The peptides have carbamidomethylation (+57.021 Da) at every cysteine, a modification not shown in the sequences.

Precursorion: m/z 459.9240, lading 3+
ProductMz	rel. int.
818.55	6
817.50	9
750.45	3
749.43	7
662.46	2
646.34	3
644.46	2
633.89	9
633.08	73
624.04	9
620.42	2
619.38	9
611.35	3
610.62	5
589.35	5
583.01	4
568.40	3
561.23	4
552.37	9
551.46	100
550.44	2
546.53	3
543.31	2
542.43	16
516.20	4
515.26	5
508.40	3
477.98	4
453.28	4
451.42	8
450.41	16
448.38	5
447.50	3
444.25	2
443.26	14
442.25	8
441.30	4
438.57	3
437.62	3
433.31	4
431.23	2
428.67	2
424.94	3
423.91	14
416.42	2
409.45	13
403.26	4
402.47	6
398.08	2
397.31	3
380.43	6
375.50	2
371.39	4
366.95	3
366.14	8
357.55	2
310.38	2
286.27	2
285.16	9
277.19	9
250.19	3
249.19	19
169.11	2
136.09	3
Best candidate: IYFHPTPVLYK [99%]
Calculated monoisotopic mass: 1376.7493 Da
Error: +0.7 ppm
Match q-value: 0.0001
Observed mass: 1376.750 Da
Residues the ladder does not order: F3-H4, P5-T6, P7-K11
Ions assigned: immonium Y = 136.09; a2 = 249.19; b2 = 277.19; y7 2+ = 409.45; y9-H2O 2+ = 542.43; y9 2+ = 551.46; b4 = 561.23; y5 = 619.38; y5 13C = 620.42; y10-H2O 2+ = 624.04; y10 2+ = 633.08; y7 = 817.50; y7 13C = 818.55

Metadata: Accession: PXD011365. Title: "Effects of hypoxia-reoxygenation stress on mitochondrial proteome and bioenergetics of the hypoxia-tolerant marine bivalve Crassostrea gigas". Organism of origin: Magallana gigas. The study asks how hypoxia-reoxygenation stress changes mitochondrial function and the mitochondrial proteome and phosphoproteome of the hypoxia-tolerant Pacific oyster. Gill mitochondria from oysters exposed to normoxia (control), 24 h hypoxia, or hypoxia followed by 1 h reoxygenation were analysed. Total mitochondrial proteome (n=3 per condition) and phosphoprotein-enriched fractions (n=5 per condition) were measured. The proteins underwent trypsin digestion. Fragmentation was done with CID. Fragment masses are of low resolution, good to about 0.5 m/z.